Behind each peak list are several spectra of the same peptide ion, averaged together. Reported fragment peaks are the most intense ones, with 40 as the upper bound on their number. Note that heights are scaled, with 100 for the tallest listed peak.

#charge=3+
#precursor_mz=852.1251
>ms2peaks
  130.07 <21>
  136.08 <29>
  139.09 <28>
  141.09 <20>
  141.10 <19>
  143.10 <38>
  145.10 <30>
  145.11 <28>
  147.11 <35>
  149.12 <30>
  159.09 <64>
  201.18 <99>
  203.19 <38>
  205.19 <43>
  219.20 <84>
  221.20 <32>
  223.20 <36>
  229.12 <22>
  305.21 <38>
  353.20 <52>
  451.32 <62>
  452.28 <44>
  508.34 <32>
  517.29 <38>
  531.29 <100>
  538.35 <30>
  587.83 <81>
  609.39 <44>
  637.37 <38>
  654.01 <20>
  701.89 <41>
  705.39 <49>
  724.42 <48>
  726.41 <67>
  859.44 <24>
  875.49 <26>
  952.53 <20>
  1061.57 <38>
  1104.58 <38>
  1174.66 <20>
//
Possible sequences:
  [iTRAQ8plex]-REN[Deamidated]GLWIVEAEDIDTGK[iTRAQ8plex], high, 99%
Theoretical neutral mass: 2553.3536 Da
Stretches of unproven order: R1-N3, G4-L5, A10-E11
Peak labels: 531.29: b6^2; 587.83: b7^2; 159.09: imm. W; 451.32: y1; 353.20: b3^2; 705.39: b3; 724.42: y4; 609.39: y3; 701.89: b9^2; 637.37: b8^2; 1061.57: b6; 305.21: tag ion; 508.34: y2; 875.49: b5; 859.44: b12^2; 229.12: internal VE; 1174.66: b7; 952.53: y6

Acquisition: Source species: Escherichia coli. Fragmentation was done with HCD.